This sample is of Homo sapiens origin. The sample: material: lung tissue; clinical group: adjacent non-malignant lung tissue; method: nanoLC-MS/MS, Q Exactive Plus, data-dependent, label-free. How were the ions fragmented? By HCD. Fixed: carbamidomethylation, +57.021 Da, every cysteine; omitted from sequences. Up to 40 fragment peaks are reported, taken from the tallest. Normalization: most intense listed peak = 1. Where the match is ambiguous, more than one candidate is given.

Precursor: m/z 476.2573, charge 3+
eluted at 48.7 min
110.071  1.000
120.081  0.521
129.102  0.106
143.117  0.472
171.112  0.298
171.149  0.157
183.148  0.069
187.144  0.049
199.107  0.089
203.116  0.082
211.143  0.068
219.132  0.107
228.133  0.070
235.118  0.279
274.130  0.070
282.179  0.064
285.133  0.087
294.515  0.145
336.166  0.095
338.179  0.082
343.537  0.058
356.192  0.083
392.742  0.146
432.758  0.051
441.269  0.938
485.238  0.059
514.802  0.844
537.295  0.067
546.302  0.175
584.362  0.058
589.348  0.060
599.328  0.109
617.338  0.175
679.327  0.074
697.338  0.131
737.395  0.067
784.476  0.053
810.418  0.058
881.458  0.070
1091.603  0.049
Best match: HPTPLALGHFHTV
Certainty: 99%
Modified residues: none
Formula: C67H99N19O16
Monoisotopic mass: 1425.7517 Da
Mass error: -1.2 ppm
Matched intensity: 58%
Cleavages seen: 7 of 12
From protein: Basement membrane-specific heparan sulfate proteoglycan core protein (HSPG2, P98160)
Protein positions: 3748-3760
Taxon: Homo sapiens
Precursor neutral mass: 1425.750 Da
Stretches of unproven order: H1-P2, P4-L5, G8-F10, T12-V13
Peak labels: 110.071 is H immonium; 120.081 is F immonium; 143.117 is int LG-CO; 171.112 is int LG; 235.118 is b2; 546.302 is b5; 617.338 is b6; 697.338 is y6; 599.328 is b6-H2O; 219.132 is y2; 336.166 is b3; 199.107 is int PT; 285.133 is int HF; 356.192 is y3; 338.179 is y3-H2O; 679.327 is y6-H2O; 881.458 is y8; 183.148 is int PL-CO; 211.143 is int PL; 537.295 is y10-H2O^2; 282.179 is int PLA; 810.418 is y7; 1091.603 is y10